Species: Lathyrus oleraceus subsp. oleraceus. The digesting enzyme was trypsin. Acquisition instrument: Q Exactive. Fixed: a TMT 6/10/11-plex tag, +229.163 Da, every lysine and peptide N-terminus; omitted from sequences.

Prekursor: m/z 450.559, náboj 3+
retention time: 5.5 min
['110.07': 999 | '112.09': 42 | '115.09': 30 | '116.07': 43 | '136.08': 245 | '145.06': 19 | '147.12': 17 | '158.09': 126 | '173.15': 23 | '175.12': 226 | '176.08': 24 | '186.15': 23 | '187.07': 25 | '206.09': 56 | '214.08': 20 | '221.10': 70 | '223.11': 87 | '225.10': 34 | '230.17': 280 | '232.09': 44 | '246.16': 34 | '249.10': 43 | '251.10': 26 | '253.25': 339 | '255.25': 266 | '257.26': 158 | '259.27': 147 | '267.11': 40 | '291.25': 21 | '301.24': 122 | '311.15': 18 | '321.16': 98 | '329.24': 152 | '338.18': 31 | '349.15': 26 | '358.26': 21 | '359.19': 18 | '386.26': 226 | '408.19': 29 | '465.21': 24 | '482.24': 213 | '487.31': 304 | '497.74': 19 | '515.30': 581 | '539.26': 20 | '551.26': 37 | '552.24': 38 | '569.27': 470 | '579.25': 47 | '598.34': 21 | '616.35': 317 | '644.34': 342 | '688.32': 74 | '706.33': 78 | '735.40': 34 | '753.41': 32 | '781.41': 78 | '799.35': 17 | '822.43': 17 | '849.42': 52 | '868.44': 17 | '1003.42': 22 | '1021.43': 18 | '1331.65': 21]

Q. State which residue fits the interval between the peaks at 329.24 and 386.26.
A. The gap amounts to 57.02; the matching residue is glycine (G) at residue mass 57.02.

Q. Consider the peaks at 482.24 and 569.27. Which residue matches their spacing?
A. With a residue mass of 87.03, serine (S) matches the gap of 87.03.

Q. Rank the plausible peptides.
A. VGEEHSGSYR (99%)

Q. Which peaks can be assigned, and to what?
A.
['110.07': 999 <imm. H> | '112.09': 42 <imm. R-NH3> | '115.09': 30 <?> | '116.07': 43 <?> | '136.08': 245 <imm. Y> | '145.06': 19 <internal-SG> | '147.12': 17 <?> | '158.09': 126 <y1-NH3> | '173.15': 23 <?> | '175.12': 226 <y1> | '176.08': 24 <?> | '186.15': 23 <?> | '187.07': 25 <internal-GE> | '206.09': 56 <?> | '214.08': 20 <internal-SGS-H2O> | '221.10': 70 <?> | '223.11': 87 <internal-SY-CO> | '225.10': 34 <internal-HS> | '230.17': 280 <tag ion> | '232.09': 44 <internal-SGS> | '246.16': 34 <?> | '249.10': 43 <internal-EH-H2O> | '251.10': 26 <internal-SY> | '253.25': 339 <?> | '255.25': 266 <?> | '257.26': 158 <?> | '259.27': 147 <?> | '267.11': 40 <internal-EH> | '291.25': 21 <?> | '301.24': 122 <a1> | '311.15': 18 <?> | '321.16': 98 <y2-NH3> | '329.24': 152 <b1> | '338.18': 31 <y2> | '349.15': 26 <?> | '358.26': 21 <a2> | '359.19': 18 <?> | '386.26': 226 <b2> | '408.19': 29 <y3-NH3> | '465.21': 24 <y4-NH3> | '482.24': 213 <y4> | '487.31': 304 <a3> | '497.74': 19 <b8-H2O^2> | '515.30': 581 <b3> | '539.26': 20 <?> | '551.26': 37 <y5-H2O> | '552.24': 38 <y5-NH3> | '569.27': 470 <y5> | '579.25': 47 <?> | '598.34': 21 <?> | '616.35': 317 <a4> | '644.34': 342 <b4> | '688.32': 74 <y6-H2O> | '706.33': 78 <y6> | '735.40': 34 <?> | '753.41': 32 <?> | '781.41': 78 <?> | '799.35': 17 <?> | '822.43': 17 <?> | '849.42': 52 <?> | '868.44': 17 <b6> | '1003.42': 22 <y9-H2O> | '1021.43': 18 <y9> | '1331.65': 21 <?>]